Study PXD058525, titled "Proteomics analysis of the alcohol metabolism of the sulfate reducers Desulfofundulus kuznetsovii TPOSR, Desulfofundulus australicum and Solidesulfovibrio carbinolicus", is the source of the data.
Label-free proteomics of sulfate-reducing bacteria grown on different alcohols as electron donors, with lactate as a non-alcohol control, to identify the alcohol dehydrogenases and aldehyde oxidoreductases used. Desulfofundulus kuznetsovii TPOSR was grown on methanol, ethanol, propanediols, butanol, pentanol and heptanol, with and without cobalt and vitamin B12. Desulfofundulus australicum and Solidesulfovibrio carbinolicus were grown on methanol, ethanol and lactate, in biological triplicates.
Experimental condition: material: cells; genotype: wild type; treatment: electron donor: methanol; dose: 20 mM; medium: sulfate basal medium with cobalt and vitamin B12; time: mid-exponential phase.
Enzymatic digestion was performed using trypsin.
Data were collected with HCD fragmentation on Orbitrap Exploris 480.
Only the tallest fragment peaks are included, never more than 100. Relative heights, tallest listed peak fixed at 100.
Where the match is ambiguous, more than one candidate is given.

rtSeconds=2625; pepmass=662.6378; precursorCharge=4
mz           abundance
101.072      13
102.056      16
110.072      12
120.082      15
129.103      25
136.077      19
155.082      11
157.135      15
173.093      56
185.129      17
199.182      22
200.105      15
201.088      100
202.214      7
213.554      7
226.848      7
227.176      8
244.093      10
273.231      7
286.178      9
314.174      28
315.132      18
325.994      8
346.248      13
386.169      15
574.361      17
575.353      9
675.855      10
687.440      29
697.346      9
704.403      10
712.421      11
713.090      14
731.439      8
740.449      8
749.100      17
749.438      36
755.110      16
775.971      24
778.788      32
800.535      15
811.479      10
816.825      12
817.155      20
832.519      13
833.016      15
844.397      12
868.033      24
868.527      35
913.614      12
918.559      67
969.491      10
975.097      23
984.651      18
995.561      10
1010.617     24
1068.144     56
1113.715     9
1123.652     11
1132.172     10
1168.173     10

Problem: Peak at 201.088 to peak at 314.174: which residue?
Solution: The difference is 113.086, which corresponds to leucine or isoleucine (L/I), residue mass 113.084.

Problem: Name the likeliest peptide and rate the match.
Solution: AELAQDAITALAKTHEALILLDAKK
Confidence: very strong

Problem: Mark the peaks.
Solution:
- y3, 346.248
- y5, 574.361
- y6, 687.440
- y7, 800.535
- y8, 913.614
- y9, 984.651
- y13^2, 740.449
- y14^2, 775.971
- y15^2, 832.519
- y16^2, 868.033
- y17^2, 918.559
- y18^2, 975.097
- y19^2, 1010.617
- y20^2, 1068.144
- y20^3, 712.421
- y21^2, 1132.172
- y21^3, 755.110
- y22^3, 778.788
- b2, 201.088
- b3, 314.174
- y1-H2O, 129.103
- y13-H2O^2, 731.439
- y21-NH3^2, 1123.652
- a2, 173.093
- a3, 286.178
- int. LA-CO, 157.135
- int. LA, 185.129
- int. LI-CO, 199.182
- int. AQ, 200.105
- int. LI, 227.176
- int. QD, 244.093
- int. AQD, 315.132
- int. AQDA, 386.169
- Imm-Q, 101.072
- Imm-E, 102.056
- Imm-H, 110.072
- y15^2 13C, 833.016
- y16^2 13C, 868.527